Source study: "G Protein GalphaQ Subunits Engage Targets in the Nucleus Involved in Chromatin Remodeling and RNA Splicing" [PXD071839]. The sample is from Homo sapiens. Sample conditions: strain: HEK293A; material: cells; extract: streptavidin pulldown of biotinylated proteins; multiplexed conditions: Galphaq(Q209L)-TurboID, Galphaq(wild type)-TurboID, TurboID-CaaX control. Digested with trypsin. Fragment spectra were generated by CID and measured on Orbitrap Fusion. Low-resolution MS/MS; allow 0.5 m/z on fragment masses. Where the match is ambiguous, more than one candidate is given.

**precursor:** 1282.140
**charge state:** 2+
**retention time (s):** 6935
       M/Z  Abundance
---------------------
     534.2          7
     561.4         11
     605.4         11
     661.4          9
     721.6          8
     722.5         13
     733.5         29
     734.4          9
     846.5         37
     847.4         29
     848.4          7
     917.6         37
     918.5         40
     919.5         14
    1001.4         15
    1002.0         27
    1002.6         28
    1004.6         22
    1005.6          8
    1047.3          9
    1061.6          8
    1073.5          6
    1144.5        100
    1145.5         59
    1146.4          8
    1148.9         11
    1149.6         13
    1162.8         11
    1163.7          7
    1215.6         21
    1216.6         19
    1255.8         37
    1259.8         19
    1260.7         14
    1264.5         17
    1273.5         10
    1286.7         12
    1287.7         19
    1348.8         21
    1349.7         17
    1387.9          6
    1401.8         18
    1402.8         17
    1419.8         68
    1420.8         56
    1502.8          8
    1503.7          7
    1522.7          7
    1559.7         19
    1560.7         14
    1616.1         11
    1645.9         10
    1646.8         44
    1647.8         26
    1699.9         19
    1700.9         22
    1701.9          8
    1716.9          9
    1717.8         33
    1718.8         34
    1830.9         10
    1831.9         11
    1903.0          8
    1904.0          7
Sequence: (tmtpro)-TAGAQLASGTDAAPEAWLEDER (confidence 0.99)
PTMs: a TMTpro tag on the N-terminus
Elemental formula: C103[13C]7H172N28[15N]2O40
Calculated mass: 2562.2523 Da
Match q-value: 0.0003
Species: Homo sapiens
Residues the ladder does not order: T1-G3, P14-E15, L18-R22
Ion assignments: 1144.5 y9, 1419.8 b13, 1145.5 y9+i, 1420.8 b13+i, 1646.8 y15, 918.5 y7, 846.5 b6, 917.6 b7, 1718.8 y16+i, 1717.8 y16, 847.4 y6, 733.5 b5, 1647.8 y15+i, 1004.6 b8, 1700.9 b16-17+i, 1215.6 y10, 1348.8 b12, 1699.9 b16-17, 1216.6 y10+i, 1259.8 b11-18, 1559.7 y14, 1401.8 y12 or b13-18, 1349.7 b12+i, 1560.7 y14+i, 919.5 y7+i, 1286.7 y11, 1831.9 y17+i, 1162.8 b10, 605.4 b4, 1830.9 y17, 1645.9 b15, 734.4 b5+i, 1716.9 b16, 661.4 y5, 1061.6 b9, 1502.8 y13, 1005.6 b8+i, 1903.0 b17, 1503.7 y13+i, 848.4 y6+i, 1904.0 b17+i, 534.2 b3, 1163.7 b10+i